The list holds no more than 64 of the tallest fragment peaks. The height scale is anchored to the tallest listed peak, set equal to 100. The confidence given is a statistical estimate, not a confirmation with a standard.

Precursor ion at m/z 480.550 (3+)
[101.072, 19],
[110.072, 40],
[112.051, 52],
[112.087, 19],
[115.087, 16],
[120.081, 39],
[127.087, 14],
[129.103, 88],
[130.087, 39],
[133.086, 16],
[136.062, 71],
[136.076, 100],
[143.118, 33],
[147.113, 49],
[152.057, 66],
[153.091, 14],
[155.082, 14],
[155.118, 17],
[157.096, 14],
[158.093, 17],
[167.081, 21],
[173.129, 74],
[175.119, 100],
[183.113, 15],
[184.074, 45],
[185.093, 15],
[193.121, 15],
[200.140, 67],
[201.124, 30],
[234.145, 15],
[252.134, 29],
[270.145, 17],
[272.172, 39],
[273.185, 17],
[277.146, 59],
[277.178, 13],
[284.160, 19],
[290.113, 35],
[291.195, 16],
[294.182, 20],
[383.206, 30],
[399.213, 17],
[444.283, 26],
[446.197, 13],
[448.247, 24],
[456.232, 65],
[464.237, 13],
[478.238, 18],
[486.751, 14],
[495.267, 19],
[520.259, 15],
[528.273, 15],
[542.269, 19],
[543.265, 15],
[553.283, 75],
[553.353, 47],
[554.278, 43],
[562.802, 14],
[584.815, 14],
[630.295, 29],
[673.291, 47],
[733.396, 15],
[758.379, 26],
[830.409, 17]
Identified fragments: [(175.12, "y1"), (399.21, "y3"), (543.27, "y5"), (630.30, "y6"), (830.41, "y8"), (464.24, "y9 2+"), (201.12, "b2"), (158.09, "y1-NH3"), (183.11, "b2-H2O"), (284.16, "b3-H3PO4"), (173.13, "a2"), (110.07, "immonium H"), (112.09, "immonium R-NH3")]
Rank 1: SLT[Phospho]MPSLSGSHSR - 60% or S[Phospho]LTMPSLSGSHSR - 40%
Protein: PX domain-containing protein (NCU04585, Q1K654)
Position in protein: 893-905
Taxon: Neurospora crassa

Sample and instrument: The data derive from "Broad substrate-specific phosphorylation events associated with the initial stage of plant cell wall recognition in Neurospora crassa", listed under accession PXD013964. Organism of origin: Neurospora crassa. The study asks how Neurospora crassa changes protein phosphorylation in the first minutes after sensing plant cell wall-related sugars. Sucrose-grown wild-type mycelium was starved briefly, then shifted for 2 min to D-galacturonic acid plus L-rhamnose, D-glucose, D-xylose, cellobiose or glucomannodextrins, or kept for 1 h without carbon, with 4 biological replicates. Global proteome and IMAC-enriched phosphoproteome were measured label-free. Experimental condition: strain: FGSC 2489; genotype: wild type; medium: Vogel's salts, pre-grown on 2% sucrose; treatment: D-xylose; dose: 2 mM; time: 2 minute; extract: IMAC phosphopeptide enrichment. Enzyme: trypsin. Tandem mass spectra were obtained on Q Exactive.